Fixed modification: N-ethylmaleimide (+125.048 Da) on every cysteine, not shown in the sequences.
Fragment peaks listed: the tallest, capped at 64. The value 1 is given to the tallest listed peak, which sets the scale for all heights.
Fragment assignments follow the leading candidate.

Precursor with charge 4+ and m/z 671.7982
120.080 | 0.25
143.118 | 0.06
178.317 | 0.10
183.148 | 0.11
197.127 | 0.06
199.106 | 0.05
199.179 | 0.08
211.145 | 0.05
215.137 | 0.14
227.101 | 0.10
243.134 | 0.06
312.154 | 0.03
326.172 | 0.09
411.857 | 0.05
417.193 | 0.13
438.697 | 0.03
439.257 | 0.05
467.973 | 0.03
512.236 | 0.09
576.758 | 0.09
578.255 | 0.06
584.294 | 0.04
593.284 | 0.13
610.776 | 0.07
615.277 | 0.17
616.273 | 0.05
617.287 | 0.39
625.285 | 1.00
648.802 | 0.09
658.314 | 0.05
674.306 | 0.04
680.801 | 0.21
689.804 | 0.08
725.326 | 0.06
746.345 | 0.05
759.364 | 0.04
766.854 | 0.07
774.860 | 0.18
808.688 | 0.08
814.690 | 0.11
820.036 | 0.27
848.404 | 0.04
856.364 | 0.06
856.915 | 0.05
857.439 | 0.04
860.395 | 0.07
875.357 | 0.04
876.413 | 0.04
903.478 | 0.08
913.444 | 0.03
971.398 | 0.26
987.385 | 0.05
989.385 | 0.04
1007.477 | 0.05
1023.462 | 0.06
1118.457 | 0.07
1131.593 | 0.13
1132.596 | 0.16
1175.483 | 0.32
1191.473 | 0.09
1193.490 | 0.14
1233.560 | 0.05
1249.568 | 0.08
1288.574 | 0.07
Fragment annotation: y10^2 at 625.29, b10-H2O at 1175.48, b8-H2O at 971.40, imm. F at 120.08, y11-H2O^2 at 680.80, y13^2 at 774.86, a2 at 215.14, b10 at 1193.49, y10-CH4SO^2 at 593.28, y10^3 at 417.19, y20^3 at 814.69, internal EP at 227.10, y9^2 at 576.76, y8^2 at 512.24, y10 at 1249.57, y11^2 at 689.80, b11-H2O at 1288.57, b9-H2O at 1118.46, b13^2 at 766.85, b6-H2O at 725.33, b2 at 243.13, y8 at 1023.46, b7-H2O at 856.36, b5-H2O at 578.26, y10-H2O^2 at 616.27, internal EP-CO at 199.11, y12^2 at 746.35, y5 at 674.31, y7 at 876.41, b8 at 989.39, y14^2 at 848.40, y7^2 at 438.70
Putative peptide: EIESHFMDFGLEPEFTTHNTM[Oxidation]R, strong
Molecular formula: C117H170N30O39S2
Precursor neutral mass: 2683.164 Da
Residues the ladder does not order: E1-I2, E3-D8, H18-R22

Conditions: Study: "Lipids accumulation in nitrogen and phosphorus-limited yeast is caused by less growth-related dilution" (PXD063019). Organisms in this study: Yarrowia lipolytica and Rhodotorula toruloides. Sample details: strain: IFO0880; material: cells; method: label-free data-dependent acquisition, Orbitrap Fusion Lumos. The protease used was trypsin. Ions fragmented via HCD.